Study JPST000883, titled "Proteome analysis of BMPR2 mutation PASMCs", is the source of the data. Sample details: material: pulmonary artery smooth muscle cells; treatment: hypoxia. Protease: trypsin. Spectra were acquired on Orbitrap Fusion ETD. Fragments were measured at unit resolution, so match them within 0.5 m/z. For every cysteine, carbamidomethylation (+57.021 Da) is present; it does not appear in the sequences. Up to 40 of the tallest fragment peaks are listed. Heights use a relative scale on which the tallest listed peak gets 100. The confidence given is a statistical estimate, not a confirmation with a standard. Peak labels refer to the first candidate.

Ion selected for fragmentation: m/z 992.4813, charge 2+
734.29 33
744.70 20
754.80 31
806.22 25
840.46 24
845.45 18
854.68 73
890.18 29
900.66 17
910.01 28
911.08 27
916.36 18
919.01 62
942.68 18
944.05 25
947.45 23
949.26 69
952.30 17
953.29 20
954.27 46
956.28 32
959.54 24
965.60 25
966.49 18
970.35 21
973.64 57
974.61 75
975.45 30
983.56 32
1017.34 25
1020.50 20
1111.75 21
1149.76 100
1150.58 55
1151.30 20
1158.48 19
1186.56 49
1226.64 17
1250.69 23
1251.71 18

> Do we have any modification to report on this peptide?
No, nothing to report.

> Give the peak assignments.
734.29: y6; 1020.50: y9 +TGK; 1149.76: y10 +E; 1250.69: b11; 854.68: b15++; 947.45: b8-NH3; 983.56: precursor-H2O++; 1150.58: y10 isotope; 1251.71: b11 isotope

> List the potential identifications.
YPLFEGQETGKKETVEE (confident)

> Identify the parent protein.
Glycine--tRNA ligase (Gars1, Q9CZD3), residues 713 to 729.

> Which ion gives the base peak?
m/z 1149.76 is due to y10, that is, the last 10 residues (ETGKKETVEE), charge 1+.

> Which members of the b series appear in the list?
b11 and b15.

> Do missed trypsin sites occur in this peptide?
No cut occurred after K11 and K12, so the count is 2.